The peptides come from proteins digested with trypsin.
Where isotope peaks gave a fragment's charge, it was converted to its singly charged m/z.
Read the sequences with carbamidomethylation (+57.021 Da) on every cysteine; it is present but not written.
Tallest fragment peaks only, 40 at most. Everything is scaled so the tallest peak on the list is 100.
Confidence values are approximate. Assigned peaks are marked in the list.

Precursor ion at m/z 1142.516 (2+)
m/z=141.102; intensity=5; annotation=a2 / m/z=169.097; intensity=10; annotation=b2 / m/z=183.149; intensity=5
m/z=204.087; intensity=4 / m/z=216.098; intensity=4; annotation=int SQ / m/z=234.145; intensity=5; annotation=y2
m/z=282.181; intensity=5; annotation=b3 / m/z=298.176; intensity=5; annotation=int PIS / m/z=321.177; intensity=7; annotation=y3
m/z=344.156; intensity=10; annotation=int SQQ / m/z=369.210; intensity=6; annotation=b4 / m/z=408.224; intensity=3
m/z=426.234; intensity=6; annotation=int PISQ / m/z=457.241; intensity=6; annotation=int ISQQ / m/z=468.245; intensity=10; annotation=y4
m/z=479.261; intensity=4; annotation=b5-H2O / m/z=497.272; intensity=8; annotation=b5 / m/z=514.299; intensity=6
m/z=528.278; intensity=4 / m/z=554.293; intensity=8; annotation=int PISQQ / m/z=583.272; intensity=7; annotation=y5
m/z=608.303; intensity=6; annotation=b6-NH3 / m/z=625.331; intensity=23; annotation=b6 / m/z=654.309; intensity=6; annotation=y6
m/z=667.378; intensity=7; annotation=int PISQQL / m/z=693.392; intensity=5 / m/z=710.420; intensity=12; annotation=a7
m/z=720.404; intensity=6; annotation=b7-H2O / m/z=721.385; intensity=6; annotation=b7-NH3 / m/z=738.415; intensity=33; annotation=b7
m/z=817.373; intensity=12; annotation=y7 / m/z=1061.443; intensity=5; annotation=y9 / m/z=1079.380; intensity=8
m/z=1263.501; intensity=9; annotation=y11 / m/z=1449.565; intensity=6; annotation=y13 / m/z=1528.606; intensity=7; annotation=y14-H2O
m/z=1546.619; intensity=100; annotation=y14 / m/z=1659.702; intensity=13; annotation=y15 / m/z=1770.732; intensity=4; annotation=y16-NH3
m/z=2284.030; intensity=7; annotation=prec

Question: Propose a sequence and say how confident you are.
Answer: {"APISQQLPGESDQ[+0.9840]DYADFSSK": "98%"}

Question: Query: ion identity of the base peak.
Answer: The m/z 1546.619 peak is y14, meaning the last 14 residues (PGESDQDYADFSSK), charge 1+.

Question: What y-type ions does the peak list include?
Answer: y2, y3, y4, y5, y6, y7, y9, y11, y13, y14 and y15.